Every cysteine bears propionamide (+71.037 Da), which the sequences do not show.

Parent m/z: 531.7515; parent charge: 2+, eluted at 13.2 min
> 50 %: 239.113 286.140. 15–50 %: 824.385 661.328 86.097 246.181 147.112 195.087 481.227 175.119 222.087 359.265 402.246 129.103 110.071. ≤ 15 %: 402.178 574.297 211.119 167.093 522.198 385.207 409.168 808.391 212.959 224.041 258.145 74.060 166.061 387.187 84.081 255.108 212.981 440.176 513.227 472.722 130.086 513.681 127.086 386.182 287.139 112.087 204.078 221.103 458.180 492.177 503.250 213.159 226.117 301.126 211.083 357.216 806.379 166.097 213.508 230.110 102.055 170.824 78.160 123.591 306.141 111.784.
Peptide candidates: no peptide assigned
Measured neutral mass: 1061.488 Da

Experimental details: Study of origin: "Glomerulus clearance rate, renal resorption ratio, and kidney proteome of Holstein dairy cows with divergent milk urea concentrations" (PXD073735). This one is from Bos taurus. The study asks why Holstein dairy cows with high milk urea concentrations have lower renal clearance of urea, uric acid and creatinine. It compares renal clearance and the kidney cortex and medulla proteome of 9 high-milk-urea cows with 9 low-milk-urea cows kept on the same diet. Conditions of this sample: strain: German Holstein; material: kidney cortex and medulla; medium: total mixed ration, 15% crude protein. Proteolytic enzyme: trypsin. Instrument: Q Exactive HF.